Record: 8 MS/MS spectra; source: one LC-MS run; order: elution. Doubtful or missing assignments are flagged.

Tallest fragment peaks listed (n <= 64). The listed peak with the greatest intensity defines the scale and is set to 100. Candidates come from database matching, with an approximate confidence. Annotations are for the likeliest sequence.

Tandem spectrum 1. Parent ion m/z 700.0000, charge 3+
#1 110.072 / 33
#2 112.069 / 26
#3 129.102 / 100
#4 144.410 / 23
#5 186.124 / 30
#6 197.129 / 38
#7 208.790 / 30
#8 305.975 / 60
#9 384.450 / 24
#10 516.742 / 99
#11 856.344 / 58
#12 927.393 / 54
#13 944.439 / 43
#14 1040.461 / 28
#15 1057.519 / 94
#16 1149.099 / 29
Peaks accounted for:
m/z 129.102: y1-H2O+
m/z 186.124: b2+
m/z 856.344: y7+
m/z 927.393: y8+
m/z 944.439: b9+
m/z 1040.461: y9+
m/z 1057.519: b10+
Candidate peptides:
#1 GKEKEAEDGIIAYDDC(+57.02)GVK with an M+1 precursor, 90%
Calculated mass: 2095.9732 Da
Residues whose order the peaks leave open: G1-K2, E3-G9, Y13-K19

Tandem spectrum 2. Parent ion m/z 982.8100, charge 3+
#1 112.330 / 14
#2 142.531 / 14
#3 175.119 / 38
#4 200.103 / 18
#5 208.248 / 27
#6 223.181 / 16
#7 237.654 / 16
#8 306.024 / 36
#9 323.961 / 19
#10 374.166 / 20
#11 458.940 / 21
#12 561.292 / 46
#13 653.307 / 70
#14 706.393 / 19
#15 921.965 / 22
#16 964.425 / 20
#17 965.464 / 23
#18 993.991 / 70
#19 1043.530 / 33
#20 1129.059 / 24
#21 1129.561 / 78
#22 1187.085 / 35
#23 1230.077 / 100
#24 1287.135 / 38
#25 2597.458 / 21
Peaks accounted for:
m/z 175.119: y1+
m/z 200.103: int(AQ)
m/z 374.166: b4+
m/z 561.292: y5+
m/z 921.965: y19++
m/z 993.991: y21++
m/z 1043.530: y22++
m/z 1129.561: y24++
m/z 1187.085: y25++
m/z 1287.135: y27++
Candidate peptides:
#1 SSAQLSDGN(+0.98)VGSGATGSRPEGLAAVDIGSER, 45%
#2 SSAQLSDGNVGSGATGSRPEGLAAVDIGSER with an M+1 precursor, 35%

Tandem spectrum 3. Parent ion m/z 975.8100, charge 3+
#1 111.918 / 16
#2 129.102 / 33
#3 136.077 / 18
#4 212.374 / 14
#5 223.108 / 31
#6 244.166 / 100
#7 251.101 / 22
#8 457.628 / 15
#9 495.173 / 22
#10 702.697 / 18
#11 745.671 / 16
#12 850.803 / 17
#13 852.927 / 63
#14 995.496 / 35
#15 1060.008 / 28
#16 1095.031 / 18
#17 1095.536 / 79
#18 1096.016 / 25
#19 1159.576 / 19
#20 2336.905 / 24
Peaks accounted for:
m/z 129.102: y1-H2O+
m/z 136.077: immonium Y
m/z 223.108: a2+
m/z 244.166: y2+
m/z 251.101: b2+
m/z 495.173: b4+
m/z 852.927: y15++
m/z 995.496: y18++
m/z 1060.008: y19++
m/z 1095.536: y20++
m/z 1159.576: y21++
Candidate peptides:
#1 SYEDLKAELGN(+0.98)SRDWSQITAEVTSPK, 85%
Calculated mass: 2924.4040 Da
Residues whose order the peaks leave open: S1-Y2, E3-D4, L9-N11, S12-S24, P25-K26

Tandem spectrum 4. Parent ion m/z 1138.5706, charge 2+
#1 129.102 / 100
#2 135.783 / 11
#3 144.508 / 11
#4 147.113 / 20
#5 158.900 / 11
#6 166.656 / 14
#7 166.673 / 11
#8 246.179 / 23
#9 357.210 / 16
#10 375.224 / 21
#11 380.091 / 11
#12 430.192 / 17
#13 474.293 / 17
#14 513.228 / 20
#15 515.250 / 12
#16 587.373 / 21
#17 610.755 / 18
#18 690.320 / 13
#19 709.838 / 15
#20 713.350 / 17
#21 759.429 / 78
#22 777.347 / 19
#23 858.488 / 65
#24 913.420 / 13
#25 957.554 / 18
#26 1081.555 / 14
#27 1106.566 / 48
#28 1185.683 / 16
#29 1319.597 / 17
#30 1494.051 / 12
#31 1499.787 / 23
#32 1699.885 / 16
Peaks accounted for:
m/z 129.102: y1-H2O+
m/z 147.113: y1+
m/z 246.179: y2+
m/z 357.210: y3-H2O+
m/z 375.224: y3+
m/z 430.192: b4+
m/z 474.293: y4+
m/z 513.228: b5-CH4SO+
m/z 587.373: y5+
m/z 610.755: b11++
m/z 709.838: b13++
m/z 713.350: b7-CH4SO+
m/z 759.429: y7+
m/z 777.347: b7+
m/z 858.488: y8+
m/z 957.554: y9+
m/z 1106.566: precursor-CH4SO++
m/z 1185.683: y11+
m/z 1319.597: b12+
m/z 1499.787: y14+
m/z 1699.885: y16+
Candidate peptides:
#1 N(+0.98)GEKM(+15.99)SINAEEVVVGDLVEVK, 90%
Calculated mass: 2275.1253 Da
Residues whose order the peaks leave open: N1-K4, S6-I7, N8-E10, G15-D16

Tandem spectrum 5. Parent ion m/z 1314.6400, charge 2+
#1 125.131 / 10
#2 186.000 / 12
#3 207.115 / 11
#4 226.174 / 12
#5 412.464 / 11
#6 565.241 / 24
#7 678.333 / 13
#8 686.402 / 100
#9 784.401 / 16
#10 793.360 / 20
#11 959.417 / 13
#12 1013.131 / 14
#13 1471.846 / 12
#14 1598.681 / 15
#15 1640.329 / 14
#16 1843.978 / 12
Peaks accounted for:
m/z 565.241: y5+
m/z 678.333: y6+
m/z 793.360: y7+
Candidate peptides:
#1 GLASLFQTQLSSGTTNEVDISGNC(+57.02)K with an M+1 precursor, 55%

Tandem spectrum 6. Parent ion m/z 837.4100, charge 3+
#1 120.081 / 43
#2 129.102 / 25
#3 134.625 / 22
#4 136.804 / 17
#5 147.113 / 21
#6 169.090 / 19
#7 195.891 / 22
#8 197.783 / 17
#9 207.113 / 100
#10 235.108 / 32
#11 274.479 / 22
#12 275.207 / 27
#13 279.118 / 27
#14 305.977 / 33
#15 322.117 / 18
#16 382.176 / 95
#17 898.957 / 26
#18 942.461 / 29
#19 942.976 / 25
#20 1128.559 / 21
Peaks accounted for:
m/z 120.081: immonium F
m/z 129.102: y1-H2O+
m/z 147.113: y1+
m/z 207.113: a2+
m/z 235.108: b2+
m/z 275.207: y2+
m/z 279.118: int(FM)
m/z 382.176: b3+
m/z 898.957: y14++
m/z 942.461: y15++
m/z 1128.559: y8+
Candidate peptides:
#1 SFFMISPTDQQVHC(+57.02)WAWLKK with an M+1 precursor, 90%
Calculated mass: 2508.2082 Da
Residues whose order the peaks leave open: S1-F2, M4-I5, P7-V12, H13-L18

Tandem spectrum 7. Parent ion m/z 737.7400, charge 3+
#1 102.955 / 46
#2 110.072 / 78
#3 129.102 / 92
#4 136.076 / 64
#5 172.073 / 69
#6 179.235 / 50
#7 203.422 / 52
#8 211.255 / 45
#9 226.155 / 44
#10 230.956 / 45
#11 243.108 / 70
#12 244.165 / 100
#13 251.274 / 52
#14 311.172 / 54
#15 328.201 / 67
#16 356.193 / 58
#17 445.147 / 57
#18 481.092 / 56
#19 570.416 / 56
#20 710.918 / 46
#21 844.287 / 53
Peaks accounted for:
m/z 110.072: immonium H
m/z 129.102: y1-H2O+
m/z 136.076: immonium Y
m/z 172.073: b3+
m/z 226.155: y2-H2O+
m/z 243.108: b4+
m/z 244.165: y2+
m/z 328.201: a5+
m/z 356.193: b5+
Candidate peptides:
#1 GGGALLGDRWILTAAHTLYPK with an M+1 precursor, 60%

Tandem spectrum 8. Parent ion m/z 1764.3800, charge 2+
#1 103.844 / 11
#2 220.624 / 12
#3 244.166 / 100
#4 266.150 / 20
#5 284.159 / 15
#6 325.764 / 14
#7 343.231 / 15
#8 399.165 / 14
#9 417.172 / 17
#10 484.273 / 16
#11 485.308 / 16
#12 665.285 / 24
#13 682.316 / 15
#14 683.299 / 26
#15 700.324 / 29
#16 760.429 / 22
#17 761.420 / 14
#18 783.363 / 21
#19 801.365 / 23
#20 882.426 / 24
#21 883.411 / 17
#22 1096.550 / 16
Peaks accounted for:
m/z 244.166: y2+
m/z 266.150: int(PSV-H2O)
m/z 284.159: int(PSV)
m/z 343.231: y3+
m/z 399.165: b4-H2O+
m/z 417.172: b4+
m/z 484.273: int(PSVTV)
m/z 485.308: y5+
m/z 682.316: b7-H2O+
m/z 683.299: b7-NH3+
m/z 700.324: b7+
m/z 760.429: y7+
m/z 783.363: b8-H2O+
m/z 801.365: b8+
m/z 882.426: b9-H2O+
m/z 883.411: b9-NH3+
m/z 1096.550: b11-H2O+
Candidate peptides:
#1 SNTNPSVTVITIQASNSTELDMTDFVFQAAVPK with an M+2 precursor, 50%
#2 SNTNPSVTVITIQASN(+0.98)STELDMTDFVFQAAVPK with an M+1 precursor, 5%

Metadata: The sample under study is from Homo sapiens. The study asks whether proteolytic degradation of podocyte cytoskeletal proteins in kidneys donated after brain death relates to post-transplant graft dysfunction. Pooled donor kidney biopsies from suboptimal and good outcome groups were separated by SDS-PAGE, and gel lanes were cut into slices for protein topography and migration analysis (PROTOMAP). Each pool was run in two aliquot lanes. Biopsies homogenised in RIPA with inhibitors; pools of five per outcome separated by SDS-PAGE, lanes cut into horizontal slices, in-gel reduction, alkylation and trypsin digestion; nano-UHPLC-MS/MS on Q Exactive HF, label-free. The proteins underwent trypsin digestion. Run on Q Exactive HF.